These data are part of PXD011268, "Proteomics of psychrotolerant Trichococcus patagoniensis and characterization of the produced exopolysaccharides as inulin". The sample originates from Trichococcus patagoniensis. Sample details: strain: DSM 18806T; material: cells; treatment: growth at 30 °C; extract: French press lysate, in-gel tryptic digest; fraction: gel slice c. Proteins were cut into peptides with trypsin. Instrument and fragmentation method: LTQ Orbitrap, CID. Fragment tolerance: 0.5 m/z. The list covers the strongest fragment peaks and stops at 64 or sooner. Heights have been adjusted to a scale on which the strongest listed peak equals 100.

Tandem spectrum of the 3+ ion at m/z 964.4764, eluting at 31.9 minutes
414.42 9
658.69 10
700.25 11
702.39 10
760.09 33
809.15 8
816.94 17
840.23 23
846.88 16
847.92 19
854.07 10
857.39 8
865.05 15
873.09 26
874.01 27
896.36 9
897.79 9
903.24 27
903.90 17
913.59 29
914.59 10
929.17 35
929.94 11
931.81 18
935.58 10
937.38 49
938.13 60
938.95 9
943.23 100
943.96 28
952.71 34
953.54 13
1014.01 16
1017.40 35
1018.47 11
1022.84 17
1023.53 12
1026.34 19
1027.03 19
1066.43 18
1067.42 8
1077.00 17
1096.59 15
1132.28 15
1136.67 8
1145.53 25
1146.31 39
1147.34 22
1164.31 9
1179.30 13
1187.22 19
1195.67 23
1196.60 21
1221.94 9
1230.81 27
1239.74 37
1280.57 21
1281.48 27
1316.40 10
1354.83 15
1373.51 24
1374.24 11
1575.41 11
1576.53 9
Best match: SPFGGGVHTPELHSDNLEGLM[Oxidation]AQSPGLK [99%]
Calculated monoisotopic mass: 2890.3920 Da
Precursor mass error: +5.3 ppm
Explained intensity: 50%
Bonds covered: 19 of 27
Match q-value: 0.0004
Protein: Pyruvate dehydrogenase E1 component beta subunit (C8U37_101218, A0A2T5IRC7)
Residues: 117-144
Measured neutral mass: 2890.407 Da
Ion assignments:
658.69 → b13²⁺
700.25 → y7
702.39 → b14²⁺
760.09 → b15²⁺
816.94 → b16²⁺
840.23 → b9
854.07 → y25³⁺
903.24 → y26³⁺
913.59 → y17²⁺
935.58 → y27³⁺
937.38 → b10
938.13 → b18²⁺
1014.01 → b20-H2O²⁺
1017.40 → y10
1018.47 → y10+i
1022.84 → b20²⁺
1026.34 → y19²⁺
1066.43 → b11
1067.42 → b11+i
1077.00 → y20²⁺
1096.59 → b21²⁺
1132.28 → b22²⁺
1145.53 → y21²⁺
1146.31 → y11
1147.34 → y11+i
1179.30 → b12
1239.74 → b24²⁺
1280.57 → y25²⁺
1316.40 → b13 or b26²⁺
1373.51 → y13